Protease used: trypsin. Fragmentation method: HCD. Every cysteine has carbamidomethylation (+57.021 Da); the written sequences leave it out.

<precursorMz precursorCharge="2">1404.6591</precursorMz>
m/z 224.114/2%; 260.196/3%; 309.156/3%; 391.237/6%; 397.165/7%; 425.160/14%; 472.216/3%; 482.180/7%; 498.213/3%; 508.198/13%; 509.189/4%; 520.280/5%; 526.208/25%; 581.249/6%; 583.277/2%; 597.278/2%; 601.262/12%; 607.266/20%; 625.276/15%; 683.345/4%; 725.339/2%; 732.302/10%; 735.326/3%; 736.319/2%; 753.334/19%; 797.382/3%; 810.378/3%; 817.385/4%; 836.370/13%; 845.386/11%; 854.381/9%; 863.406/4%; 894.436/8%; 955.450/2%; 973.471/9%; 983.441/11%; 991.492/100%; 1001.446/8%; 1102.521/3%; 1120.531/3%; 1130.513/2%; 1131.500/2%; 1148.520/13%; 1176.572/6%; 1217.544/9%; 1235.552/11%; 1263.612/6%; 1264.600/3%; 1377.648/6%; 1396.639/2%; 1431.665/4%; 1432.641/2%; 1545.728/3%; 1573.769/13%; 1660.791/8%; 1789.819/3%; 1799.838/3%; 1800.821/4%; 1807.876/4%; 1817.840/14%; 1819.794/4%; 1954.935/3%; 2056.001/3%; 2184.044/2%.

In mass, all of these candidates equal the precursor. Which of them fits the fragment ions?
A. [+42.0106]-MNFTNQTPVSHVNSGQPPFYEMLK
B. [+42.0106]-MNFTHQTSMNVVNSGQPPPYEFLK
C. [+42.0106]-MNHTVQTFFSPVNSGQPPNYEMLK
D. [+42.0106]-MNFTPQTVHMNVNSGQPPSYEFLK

Option C: [+42.0106]-MNHTVQTFFSPVNSGQPPNYEMLK.

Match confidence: secure, 99%
Identified fragments:
y2	260.196
internal-PPN	309.156
y3	391.237
a3	397.165
b3	425.160
internal-PPNY	472.216
a4	498.213
b4-H2O	508.198
y4	520.280
b4	526.208
a5	597.278
internal-PPNYE	601.262
b5-H2O	607.266
b5	625.276
y5	683.345
a6	725.339
internal-PPNYEM	732.302
b6-H2O	735.326
b6	753.334
y6	797.382
b7-H2O	836.370
b15 2+	845.386
b7	854.381
y7	894.436
b8-H2O	983.441
y8	991.492
b8	1001.446
y9-NH3	1102.521
a9	1120.531
b9-H2O	1130.513
b9-NH3	1131.500
b9	1148.520
y10	1176.572
b10-H2O	1217.544
b10	1235.552
y11	1263.612
y12	1377.648
b12	1431.665
b13	1545.728
y14	1573.769
y15	1660.791
y16	1807.876
b16	1817.840
y17	1954.935
y18	2056.001
y19	2184.044